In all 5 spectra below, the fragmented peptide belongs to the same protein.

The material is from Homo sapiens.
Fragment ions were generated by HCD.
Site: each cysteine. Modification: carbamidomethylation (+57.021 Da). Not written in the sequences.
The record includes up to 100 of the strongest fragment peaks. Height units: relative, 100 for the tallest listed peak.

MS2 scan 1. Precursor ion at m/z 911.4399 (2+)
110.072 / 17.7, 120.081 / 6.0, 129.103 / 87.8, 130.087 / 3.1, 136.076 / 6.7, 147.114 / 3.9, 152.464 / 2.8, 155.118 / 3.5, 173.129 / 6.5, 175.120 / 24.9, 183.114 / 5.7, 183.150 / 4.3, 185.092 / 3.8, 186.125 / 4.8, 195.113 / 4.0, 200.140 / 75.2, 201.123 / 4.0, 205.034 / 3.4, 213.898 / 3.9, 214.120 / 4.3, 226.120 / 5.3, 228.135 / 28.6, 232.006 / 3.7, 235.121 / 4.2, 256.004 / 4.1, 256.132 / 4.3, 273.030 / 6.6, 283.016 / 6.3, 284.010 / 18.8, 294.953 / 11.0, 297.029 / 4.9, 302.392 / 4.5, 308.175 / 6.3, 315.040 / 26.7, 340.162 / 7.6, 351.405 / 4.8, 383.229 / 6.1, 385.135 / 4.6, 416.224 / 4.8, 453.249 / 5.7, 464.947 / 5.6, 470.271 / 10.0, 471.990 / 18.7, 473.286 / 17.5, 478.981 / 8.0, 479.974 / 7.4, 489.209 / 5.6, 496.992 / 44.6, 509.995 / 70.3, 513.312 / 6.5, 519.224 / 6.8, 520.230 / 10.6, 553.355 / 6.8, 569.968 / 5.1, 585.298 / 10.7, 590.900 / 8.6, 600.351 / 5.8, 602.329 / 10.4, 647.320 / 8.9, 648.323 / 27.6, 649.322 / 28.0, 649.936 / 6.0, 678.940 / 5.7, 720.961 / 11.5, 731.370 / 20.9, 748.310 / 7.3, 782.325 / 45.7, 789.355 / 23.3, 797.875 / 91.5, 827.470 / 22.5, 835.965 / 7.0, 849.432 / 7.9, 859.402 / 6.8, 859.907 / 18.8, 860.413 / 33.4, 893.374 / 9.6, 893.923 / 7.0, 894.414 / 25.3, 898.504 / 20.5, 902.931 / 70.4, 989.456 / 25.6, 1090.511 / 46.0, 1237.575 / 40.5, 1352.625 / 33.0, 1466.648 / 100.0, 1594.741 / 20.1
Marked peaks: y1 175.120, y4 473.286, y5 602.329, y6 731.370, y7 860.413, y8 989.456, y9 1090.511, y10 1237.575, y12 1466.648, y13 1594.741, y13++ 797.875, b2 228.135, b4 470.271, b5 585.298, y13-NH3++ 789.355, b4-NH3 453.249, a2 200.140, parent-NH3++ 902.931, imm(F) 120.081
Potential peptides:
- NIKNDFTEEEEAQVR (prob. 99%)

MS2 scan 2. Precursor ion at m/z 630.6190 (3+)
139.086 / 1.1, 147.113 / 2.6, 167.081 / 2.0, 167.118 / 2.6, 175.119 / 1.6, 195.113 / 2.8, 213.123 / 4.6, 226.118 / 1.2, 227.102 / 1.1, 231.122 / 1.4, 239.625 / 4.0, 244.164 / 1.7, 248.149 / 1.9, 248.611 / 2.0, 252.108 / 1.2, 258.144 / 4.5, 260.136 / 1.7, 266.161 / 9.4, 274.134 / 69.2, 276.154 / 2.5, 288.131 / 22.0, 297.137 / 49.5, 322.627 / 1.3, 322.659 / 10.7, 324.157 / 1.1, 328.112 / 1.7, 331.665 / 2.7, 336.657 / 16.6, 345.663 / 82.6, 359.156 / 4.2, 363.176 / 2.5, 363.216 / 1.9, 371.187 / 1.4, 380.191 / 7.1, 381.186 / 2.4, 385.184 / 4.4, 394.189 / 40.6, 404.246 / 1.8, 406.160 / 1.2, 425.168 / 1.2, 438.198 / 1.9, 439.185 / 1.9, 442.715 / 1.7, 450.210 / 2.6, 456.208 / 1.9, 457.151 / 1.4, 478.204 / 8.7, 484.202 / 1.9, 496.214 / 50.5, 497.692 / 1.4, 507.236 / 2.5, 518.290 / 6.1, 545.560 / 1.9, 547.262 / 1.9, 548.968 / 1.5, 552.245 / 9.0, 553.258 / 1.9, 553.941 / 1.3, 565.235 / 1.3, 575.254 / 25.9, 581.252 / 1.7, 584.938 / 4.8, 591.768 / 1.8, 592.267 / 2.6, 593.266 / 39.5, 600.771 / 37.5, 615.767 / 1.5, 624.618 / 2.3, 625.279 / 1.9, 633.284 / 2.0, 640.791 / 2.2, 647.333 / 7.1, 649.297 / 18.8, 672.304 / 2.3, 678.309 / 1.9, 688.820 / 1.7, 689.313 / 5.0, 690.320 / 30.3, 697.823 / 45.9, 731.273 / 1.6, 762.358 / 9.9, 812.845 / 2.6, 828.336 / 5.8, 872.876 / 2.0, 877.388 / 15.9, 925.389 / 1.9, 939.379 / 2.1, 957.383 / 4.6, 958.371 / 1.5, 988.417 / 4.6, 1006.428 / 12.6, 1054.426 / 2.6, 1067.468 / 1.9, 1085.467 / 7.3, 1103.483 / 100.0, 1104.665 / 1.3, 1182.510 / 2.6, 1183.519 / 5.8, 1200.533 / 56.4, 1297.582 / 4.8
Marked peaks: y1 147.113, y2 276.154, y3 404.246, y4 518.290, y5 647.333, y6 762.358, y7 877.388, y8 1006.428, y9 1103.483, y9++ 552.245, y10 1200.533, y10++ 600.771, y11 1297.582, y11++ 649.297, y12++ 697.823, y14++ 812.845, y15+++ 584.938, b2 266.161, b3 381.186, b4 496.214, b4++ 248.611, b5 593.266, b5++ 297.137, b6 690.320, b6++ 345.663, b7++ 394.189, b8++ 442.715, b9++ 507.236, y2-H2O 258.144, y8-H2O 988.417, y9-H2O 1085.467, y10-H2O++ 591.768, y12-H2O++ 688.820, y12-NH3++ 689.313, b2-H2O 248.149, b3-H2O 363.176, b4-H2O 478.204, b5-H2O 575.254, b5-H2O++ 288.131, b6-H2O 672.304, b6-H2O++ 336.657, b7-H2O++ 385.184, parent-H2O+++ 624.618, internal-PP-CO 167.118, internal-PP 195.113, internal-PE 227.102, internal-PPE 324.157, internal-DDP 328.112, internal-KDD 359.156, internal-DDPP 425.168, internal-KDDP 456.208, internal-PPPPED 633.284, y10-H2O++ isotope 592.267
Potential peptides:
- HKDDPPPPEDDENKEK (prob. 99%)

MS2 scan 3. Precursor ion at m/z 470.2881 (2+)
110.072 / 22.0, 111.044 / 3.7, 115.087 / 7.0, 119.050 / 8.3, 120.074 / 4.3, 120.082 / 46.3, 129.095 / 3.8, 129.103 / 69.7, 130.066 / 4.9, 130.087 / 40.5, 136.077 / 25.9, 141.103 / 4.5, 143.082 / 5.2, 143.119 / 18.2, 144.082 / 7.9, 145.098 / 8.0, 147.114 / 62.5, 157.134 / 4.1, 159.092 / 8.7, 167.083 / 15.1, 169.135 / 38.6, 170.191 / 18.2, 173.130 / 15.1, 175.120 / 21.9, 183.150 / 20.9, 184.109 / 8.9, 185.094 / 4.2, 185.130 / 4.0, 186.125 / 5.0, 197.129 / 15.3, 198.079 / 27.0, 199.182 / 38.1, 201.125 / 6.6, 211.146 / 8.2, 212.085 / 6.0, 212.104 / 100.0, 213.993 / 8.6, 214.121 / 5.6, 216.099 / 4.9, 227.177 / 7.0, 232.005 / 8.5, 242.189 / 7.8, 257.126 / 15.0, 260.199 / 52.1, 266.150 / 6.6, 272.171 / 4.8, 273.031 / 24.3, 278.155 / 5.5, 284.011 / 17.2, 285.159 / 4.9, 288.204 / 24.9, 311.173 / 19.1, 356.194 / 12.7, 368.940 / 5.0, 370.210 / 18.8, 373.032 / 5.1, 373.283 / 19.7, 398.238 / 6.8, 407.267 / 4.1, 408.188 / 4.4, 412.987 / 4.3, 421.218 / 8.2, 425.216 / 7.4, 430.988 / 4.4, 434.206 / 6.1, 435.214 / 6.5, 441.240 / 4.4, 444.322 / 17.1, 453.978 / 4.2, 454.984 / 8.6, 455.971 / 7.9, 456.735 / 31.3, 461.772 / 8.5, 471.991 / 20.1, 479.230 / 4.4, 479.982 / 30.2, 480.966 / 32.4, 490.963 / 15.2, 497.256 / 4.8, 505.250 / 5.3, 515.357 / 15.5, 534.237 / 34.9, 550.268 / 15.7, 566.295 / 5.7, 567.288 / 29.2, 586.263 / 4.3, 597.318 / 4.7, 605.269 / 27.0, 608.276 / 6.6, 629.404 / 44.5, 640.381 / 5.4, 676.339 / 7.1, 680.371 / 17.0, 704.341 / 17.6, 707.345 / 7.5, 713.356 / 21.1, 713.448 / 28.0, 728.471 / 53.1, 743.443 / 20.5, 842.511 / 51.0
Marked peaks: y1 147.114, y2 260.199, y3 373.283, y4 444.322, y5 515.357, y6 629.404, y7 728.471, y8 842.511, b2 212.104, b3 311.173, b4 425.216, b6 567.288, b7 680.371, y1-H2O 129.103, y1-NH3 130.087, y2-H2O 242.189, b4-NH3 408.188, b5-NH3 479.230, b6-NH3 550.268, a2 184.109, parent-NH3++ 461.772, internal-NAA 257.126, internal-VNA 285.159, internal-VNAA 356.194, internal-NAAI 370.210
Potential peptides:
- PNVNAAILK (prob. 99%)

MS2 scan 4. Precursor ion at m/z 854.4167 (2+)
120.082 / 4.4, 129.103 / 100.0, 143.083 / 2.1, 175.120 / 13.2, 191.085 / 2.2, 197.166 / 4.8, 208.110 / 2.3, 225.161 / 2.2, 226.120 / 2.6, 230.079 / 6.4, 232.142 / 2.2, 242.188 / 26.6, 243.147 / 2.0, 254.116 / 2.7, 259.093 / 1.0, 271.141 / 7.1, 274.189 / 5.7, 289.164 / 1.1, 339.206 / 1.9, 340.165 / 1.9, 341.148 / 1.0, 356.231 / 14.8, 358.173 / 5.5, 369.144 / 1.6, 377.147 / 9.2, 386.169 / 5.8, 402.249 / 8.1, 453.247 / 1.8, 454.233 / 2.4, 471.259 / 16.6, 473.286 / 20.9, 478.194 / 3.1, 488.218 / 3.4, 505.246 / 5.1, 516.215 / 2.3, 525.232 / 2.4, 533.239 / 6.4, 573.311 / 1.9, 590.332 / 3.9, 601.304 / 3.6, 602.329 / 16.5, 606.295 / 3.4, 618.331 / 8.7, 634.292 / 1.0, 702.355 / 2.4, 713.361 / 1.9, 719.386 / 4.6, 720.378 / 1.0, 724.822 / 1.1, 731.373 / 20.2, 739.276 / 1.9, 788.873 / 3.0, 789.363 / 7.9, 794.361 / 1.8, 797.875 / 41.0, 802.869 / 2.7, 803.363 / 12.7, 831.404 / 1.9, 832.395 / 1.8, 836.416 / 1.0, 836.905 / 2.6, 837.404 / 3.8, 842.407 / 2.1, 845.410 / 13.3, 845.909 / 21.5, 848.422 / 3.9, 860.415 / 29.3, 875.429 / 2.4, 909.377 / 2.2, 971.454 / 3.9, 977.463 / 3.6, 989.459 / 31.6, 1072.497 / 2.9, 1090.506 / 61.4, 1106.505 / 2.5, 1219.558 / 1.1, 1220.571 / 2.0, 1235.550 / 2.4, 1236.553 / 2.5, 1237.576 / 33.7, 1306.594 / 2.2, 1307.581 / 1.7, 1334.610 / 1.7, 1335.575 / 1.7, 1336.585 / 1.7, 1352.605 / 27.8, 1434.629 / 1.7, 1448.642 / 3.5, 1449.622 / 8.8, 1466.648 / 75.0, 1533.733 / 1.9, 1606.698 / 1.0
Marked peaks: y1 175.120, y2 274.189, y3 402.249, y4 473.286, y5 602.329, y6 731.373, y7 860.415, y8 989.459, y9 1090.506, y10 1237.576, y11 1352.605, y12 1466.648, y13++ 797.875, b2 242.188, b3 356.231, b4 471.259, b5 618.331, b7 848.422, b8 977.463, b9 1106.505, b10 1235.550, b11 1306.594, y6-H2O 713.361, y7-H2O 842.407, y8-H2O 971.454, y9-H2O 1072.497, y10-H2O 1219.558, y11-NH3 1335.575, y12-H2O 1448.642, y12-NH3 1449.622, y12-H2O++ 724.822, y13-H2O++ 788.873, y13-NH3++ 789.363, b2-NH3 225.161, b3-NH3 339.206, b4-H2O 453.247, b4-NH3 454.233, b5-NH3 601.304, b6-NH3 702.355, a5 590.332, parent-H2O++ 845.410, parent-NH3++ 845.909, internal-ND 230.079, internal-KN 243.147, internal-EE 259.093, internal-KND 358.173, internal-NDF 377.147, internal-NDFT 478.194, internal-KNDF 505.246, imm(F) 120.082, b10 isotope 1236.553, y11-NH3 isotope 1336.585
Potential peptides:
- IKNDFTEEEEAQVR (prob. 99%)

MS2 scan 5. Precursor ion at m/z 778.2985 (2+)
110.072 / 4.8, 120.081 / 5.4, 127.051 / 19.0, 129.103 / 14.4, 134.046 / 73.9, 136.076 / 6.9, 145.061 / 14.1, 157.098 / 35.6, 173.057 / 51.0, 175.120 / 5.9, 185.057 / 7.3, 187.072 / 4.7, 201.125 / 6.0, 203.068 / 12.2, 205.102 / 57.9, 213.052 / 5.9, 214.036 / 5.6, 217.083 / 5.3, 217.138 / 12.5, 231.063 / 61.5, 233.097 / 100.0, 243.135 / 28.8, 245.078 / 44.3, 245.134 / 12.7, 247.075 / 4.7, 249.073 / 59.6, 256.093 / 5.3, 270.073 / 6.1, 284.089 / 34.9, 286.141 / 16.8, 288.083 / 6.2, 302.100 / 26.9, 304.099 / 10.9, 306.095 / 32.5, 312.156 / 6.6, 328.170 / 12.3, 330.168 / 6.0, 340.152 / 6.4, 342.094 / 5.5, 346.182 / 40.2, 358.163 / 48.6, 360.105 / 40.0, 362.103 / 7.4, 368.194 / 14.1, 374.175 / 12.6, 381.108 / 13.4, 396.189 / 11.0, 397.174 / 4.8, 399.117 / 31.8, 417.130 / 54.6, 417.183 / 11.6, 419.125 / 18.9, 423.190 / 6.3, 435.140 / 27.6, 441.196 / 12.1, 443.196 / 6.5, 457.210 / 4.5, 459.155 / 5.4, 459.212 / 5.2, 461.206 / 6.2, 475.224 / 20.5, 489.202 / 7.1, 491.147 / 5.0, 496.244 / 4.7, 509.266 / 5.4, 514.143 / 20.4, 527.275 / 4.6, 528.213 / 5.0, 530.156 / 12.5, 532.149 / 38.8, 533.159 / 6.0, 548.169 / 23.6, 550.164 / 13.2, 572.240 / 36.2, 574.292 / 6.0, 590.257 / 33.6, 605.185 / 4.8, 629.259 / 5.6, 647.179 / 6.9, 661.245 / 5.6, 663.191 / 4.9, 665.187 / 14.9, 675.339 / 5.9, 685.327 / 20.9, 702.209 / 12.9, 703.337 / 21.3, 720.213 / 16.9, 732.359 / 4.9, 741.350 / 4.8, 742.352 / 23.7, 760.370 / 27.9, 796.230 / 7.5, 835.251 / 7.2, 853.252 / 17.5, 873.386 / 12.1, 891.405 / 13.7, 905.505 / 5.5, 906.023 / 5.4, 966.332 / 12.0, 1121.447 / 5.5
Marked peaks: y1 134.046, y2 249.073, y3 306.095, y4 435.140, y5 550.164, y6 665.187, y7 796.230, y8 853.252, y9 966.332, b2 233.097, b3 346.182, b4 475.224, b5 590.257, b6 703.337, b7 760.370, b8 891.405, b10 1121.447, y2-H2O 231.063, y3-H2O 288.083, y4-H2O 417.130, y5-H2O 532.149, y6-H2O 647.179, y8-H2O 835.251, b3-H2O 328.170, b4-H2O 457.210, b5-H2O 572.240, b6-H2O 685.327, b7-H2O 742.352, b8-H2O 873.386, a2 205.102, a6 675.339, a7 732.359, internal-GD-CO 145.061, internal-GD 173.057, internal-EG 187.072, internal-ED-CO 217.083, internal-ML-CO 217.138, internal-LE 243.135, internal-ED 245.078, internal-ML 245.134, internal-MD 247.075, internal-DEG-H2O 284.089, internal-DLG 286.141, internal-DEG 302.100, internal-GMD 304.099, internal-LED-H2O 340.152, internal-DDE-H2O 342.094, internal-LED 358.163, internal-DDE 360.105, internal-MDD 362.103, internal-MLE 374.175, internal-DLGM 417.183, internal-GMDD 419.125, internal-MLED 489.202, internal-MDDE 491.147
Potential peptides:
- TMLEDLGMDDEGDD (prob. 99%)

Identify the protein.
S-phase kinase-associated protein 1 (SKP1, P63208).

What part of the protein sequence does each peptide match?
TMLEDLGMDDEGDD (29-42), PNVNAAILK (48-56), HKDDPPPPEDDENKEK (65-80), NIKNDFTEEEEAQVR (140-154), IKNDFTEEEEAQVR (141-154).

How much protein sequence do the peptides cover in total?
Coverage = 54/163 residues = 33%.